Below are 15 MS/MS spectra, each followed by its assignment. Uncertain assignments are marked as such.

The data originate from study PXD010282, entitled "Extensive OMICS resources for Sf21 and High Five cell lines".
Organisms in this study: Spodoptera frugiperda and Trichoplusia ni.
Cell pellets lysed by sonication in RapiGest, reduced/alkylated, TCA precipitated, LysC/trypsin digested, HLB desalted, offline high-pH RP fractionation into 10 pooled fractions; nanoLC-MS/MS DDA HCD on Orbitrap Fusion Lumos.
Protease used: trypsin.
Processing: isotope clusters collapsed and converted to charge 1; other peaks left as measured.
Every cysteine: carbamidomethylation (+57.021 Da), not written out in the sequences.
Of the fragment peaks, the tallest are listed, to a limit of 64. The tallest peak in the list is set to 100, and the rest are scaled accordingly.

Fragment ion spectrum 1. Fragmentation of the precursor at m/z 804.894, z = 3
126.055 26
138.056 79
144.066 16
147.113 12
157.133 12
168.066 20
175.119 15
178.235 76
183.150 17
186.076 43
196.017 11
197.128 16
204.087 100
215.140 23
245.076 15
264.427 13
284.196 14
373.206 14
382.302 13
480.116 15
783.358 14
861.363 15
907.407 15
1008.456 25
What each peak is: no assignments
Putative peptide: no confident match

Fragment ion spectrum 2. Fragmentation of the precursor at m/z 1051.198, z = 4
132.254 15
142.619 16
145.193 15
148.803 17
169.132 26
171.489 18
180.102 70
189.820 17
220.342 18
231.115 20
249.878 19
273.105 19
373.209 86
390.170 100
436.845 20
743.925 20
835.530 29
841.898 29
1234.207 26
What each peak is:
373.21,y3 +PEK
841.90,y14 2+
390.17,b3 +LM(ox)E
Putative peptide: LM(ox)ELANAESQHADM(ox)DQDKDDDDADYYRQEVGVEPEK
P(correct): 60%
Alternative assignments: none

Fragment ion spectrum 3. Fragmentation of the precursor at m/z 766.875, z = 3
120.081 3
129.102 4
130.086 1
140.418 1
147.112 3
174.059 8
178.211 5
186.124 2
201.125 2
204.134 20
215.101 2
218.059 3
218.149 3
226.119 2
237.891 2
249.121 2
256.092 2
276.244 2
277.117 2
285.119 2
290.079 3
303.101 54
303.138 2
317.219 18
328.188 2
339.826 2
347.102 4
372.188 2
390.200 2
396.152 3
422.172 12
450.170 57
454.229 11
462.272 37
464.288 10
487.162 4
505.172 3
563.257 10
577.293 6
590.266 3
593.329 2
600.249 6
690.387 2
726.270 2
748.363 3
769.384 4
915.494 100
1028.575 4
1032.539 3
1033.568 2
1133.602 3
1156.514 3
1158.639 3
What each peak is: no assignments
Putative peptide: unknown

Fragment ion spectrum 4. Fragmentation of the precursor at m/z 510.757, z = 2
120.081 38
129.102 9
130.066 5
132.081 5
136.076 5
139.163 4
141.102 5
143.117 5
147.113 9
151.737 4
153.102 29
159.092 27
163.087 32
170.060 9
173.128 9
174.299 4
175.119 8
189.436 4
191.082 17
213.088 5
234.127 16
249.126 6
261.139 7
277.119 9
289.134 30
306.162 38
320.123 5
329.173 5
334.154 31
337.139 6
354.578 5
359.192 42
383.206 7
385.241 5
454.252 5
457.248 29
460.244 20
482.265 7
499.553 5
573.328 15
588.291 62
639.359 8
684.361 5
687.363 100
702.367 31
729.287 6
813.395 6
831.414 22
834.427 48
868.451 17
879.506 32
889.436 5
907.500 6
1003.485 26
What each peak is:
175.12,y1 +R
457.25,y4 +GPQ
588.29,y5 +M
687.36,y6 +V
834.43,y7 +F
334.15,b2 +WF
383.21,y3-NH3
306.16,a2
120.08,immonium F
159.09,immonium W
Putative peptide: WFVMGPQR
P(correct): 90%
Alternative assignments: none

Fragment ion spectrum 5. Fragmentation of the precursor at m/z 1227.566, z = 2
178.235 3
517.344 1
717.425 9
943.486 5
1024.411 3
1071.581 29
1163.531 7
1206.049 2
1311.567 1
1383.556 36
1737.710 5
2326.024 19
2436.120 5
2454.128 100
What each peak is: no assignments
Putative peptide: none found

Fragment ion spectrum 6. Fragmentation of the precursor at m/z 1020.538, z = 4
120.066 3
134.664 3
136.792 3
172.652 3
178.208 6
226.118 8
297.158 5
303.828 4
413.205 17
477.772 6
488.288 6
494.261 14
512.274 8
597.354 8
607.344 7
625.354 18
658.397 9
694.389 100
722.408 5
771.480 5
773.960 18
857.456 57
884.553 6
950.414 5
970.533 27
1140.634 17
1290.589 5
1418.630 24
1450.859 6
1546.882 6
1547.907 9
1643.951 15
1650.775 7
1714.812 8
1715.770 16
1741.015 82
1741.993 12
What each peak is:
694.39,y6
857.46,y7 +Y
970.53,y8 +I
1140.63,y10 +GI
1546.88,y14
773.96,y14 2+
1643.95,y15 +P
1741.02,y16 +P
413.21,b4
512.27,b5 +V
625.35,b6 +L
722.41,b7 +P
494.26,b5-H2O
607.34,b6-H2O
226.12,int(PQ)
297.16,int(PQA)
488.29,int(PPPPV)
Putative peptide: PSIDVLPPPGPPMEM(ox)PLEEPQAPPPPVIGIIYPPPEVR
P(correct): 45%
Alternative assignments: PSIDVLPPPGPPM(ox)EMPLEEPQAPPPPVIGIIYPPPEVR, probability 45%
These differ only in where the modification sits.

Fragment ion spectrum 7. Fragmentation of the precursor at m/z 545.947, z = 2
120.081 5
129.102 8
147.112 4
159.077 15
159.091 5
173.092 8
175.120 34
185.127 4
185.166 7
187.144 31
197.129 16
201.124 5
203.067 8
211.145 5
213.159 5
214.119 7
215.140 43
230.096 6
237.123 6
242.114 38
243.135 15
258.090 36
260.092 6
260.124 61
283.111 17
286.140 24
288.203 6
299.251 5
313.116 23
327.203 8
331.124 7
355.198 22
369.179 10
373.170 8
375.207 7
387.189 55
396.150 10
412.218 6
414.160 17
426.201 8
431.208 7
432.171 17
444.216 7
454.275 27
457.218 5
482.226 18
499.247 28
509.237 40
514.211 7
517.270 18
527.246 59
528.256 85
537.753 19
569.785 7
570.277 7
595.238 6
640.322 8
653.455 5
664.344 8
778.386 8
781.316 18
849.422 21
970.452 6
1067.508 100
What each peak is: no assignments
Putative peptide: no peptide assigned

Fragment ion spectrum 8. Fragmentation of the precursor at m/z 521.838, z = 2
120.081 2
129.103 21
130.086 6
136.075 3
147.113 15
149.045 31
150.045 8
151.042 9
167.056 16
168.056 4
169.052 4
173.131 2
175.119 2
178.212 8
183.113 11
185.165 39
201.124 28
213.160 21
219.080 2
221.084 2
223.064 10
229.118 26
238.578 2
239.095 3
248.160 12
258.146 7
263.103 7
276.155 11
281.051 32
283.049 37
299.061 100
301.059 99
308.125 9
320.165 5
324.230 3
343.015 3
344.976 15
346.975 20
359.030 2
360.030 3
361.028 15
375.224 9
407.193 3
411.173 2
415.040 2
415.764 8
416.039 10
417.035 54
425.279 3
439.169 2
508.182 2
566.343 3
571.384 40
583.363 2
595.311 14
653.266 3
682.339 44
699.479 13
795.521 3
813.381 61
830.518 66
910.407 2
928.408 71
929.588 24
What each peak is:
147.11,y1 +K
248.16,y2 +T
571.38,y5 +PLI
699.48,y6 +K
830.52,y7 +M
415.76,y7 2+
929.59,y8 +V
213.16,b2 +IV
795.52,b7
129.10,y1-H2O
130.09,y1-NH3
185.17,a2
324.23,int(PLI)
425.28,int(PLIT)
Putative peptide: IVMKPLITK
P(correct): 90%
Alternative assignments: none

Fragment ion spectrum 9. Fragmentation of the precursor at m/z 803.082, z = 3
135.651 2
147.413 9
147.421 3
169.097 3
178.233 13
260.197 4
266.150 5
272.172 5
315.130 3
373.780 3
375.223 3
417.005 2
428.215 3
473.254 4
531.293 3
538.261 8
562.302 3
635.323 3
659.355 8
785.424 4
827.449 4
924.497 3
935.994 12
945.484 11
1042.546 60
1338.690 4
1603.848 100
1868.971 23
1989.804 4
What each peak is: no assignments
Putative peptide: unknown

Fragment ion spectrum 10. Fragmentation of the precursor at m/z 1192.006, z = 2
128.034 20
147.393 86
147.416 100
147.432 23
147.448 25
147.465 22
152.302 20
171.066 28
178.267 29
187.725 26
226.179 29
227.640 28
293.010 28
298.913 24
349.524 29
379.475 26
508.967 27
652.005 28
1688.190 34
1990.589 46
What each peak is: no assignments
Putative peptide: unassigned

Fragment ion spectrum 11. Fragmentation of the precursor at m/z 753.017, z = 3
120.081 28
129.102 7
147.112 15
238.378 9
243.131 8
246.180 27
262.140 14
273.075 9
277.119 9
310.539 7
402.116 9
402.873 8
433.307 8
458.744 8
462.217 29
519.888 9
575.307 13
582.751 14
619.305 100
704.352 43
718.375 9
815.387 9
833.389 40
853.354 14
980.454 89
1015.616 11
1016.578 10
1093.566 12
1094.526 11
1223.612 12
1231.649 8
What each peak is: no assignments
Putative peptide: unknown

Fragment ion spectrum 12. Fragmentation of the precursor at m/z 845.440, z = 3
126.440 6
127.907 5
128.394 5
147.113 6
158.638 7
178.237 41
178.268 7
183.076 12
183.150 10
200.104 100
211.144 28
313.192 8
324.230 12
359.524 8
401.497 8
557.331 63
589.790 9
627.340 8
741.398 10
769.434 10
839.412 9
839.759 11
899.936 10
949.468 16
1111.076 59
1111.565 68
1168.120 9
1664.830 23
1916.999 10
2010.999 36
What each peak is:
147.11,y1 +K
557.33,y5
1111.57,y20 2+
1168.12,y21 2+ +L
200.10,b2 +AQ
313.19,b3 +L
183.08,b2-NH3
839.76,precursor-NH3 3+
183.15,int(LP-CO)
211.14,int(LP)
324.23,int(LPL)
Putative peptide: AQLPLQIEDAARPEKSDDPEALK
P(correct): 60%
Alternative assignments: none

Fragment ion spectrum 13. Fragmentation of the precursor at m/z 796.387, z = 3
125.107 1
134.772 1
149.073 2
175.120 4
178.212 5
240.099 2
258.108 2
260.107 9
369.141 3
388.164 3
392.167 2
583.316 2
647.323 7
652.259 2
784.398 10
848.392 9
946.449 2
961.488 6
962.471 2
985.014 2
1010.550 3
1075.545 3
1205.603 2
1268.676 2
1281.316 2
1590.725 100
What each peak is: no assignments
Putative peptide: unidentified

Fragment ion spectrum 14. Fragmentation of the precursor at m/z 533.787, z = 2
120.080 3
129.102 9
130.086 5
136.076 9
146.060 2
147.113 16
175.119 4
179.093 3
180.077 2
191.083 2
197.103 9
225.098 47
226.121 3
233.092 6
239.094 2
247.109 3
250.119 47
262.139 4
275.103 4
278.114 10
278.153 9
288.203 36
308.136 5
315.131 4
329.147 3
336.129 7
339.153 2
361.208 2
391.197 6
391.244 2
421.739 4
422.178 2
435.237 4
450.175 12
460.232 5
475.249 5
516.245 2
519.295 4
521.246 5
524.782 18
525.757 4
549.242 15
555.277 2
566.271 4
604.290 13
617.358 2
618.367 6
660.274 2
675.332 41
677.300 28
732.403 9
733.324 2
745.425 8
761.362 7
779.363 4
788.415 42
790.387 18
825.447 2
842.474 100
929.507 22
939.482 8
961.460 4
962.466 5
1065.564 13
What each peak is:
175.12,y1 +R
288.20,y2 +L
617.36,y5 +LTD
745.43,y7 +GA
842.47,y8 +P
421.74,y8 2+
929.51,y9 +S
225.10,b2 +HS
779.36,b8
825.45,y8-NH3
761.36,b8-H2O
197.10,a2
524.78,precursor-H2O 2+
555.28,int(PGALTD)
Putative peptide: HSPGALTDLR
P(correct): 80%
Alternative assignments: none

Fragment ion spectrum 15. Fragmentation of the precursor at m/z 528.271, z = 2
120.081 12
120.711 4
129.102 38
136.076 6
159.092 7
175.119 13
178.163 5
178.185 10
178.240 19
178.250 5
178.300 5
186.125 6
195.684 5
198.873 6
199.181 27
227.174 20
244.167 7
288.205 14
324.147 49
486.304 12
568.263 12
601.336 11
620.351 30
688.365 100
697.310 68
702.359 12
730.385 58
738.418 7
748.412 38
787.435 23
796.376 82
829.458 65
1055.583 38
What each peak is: no assignments
Putative peptide: unknown